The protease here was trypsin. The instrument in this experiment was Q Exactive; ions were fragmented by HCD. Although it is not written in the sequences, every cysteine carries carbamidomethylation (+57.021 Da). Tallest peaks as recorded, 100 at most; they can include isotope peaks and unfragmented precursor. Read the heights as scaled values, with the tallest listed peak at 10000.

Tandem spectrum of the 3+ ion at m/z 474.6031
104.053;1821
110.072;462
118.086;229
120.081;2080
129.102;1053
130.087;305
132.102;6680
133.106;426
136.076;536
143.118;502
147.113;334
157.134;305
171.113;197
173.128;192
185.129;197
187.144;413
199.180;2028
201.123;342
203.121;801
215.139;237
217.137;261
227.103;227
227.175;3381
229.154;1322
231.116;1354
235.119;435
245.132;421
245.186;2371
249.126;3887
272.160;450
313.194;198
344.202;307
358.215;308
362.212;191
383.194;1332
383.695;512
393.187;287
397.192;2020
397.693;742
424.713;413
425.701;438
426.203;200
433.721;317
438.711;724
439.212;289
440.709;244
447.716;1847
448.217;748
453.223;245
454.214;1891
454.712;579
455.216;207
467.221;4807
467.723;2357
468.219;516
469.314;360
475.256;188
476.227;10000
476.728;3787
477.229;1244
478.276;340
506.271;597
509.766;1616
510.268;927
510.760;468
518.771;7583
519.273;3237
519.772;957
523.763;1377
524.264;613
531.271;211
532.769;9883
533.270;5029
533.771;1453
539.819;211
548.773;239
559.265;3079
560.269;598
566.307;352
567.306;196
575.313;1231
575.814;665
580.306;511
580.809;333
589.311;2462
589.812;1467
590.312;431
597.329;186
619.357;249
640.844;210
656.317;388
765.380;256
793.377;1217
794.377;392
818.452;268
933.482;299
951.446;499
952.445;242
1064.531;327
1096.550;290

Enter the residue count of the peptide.
Its length is 12 residues.

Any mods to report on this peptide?
No modification to report.

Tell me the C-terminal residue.
Leucine or isoleucine, written L/I.

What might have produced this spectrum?
CRIEPHTGLLLL
Assignment confidence: very high

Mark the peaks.
110.072 -> imm. H; 132.102 -> y1; 133.106 -> y1 isotope; 143.118 -> GL-CO internal; 171.113 -> GL internal; 227.103 -> EP internal; 227.175 -> y2-H2O; 235.119 -> PH internal; 245.186 -> y2; 272.160 -> TGL internal; 393.187 -> PHTG internal; 397.192 -> b6++; 397.693 -> b6++ isotope; 438.711 -> b7-H2O++; 439.212 -> b7-H2O++ isotope; 447.716 -> b7++; 448.217 -> b7++ isotope; 467.221 -> b8-H2O++; 467.723 -> b8-H2O++ isotope; 476.227 -> b8++; 476.728 -> b8++ isotope; 477.229 -> b8++ 2nd isotope; 506.271 -> PHTGL internal; 523.763 -> b9-H2O++; 524.264 -> b9-H2O++ isotope; 531.271 -> a4; 532.769 -> b9++; 533.270 -> b9++ isotope; 533.771 -> b9++ 2nd isotope; 559.265 -> b4; 560.269 -> b4 isotope; 580.306 -> b10-H2O++; 580.809 -> b10-H2O++ isotope; 589.311 -> b10++; 589.812 -> b10++ isotope; 590.312 -> b10++ 2nd isotope; 619.357 -> PHTGLL internal; 656.317 -> b5; 765.380 -> a6; 793.377 -> b6; 794.377 -> b6 isotope; 951.446 -> b8; 952.445 -> b8 isotope; 1064.531 -> b9

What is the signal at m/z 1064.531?
mz=1064.531; ion=b9; description=the first 9 residues (CRIEPHTGL), charge 1+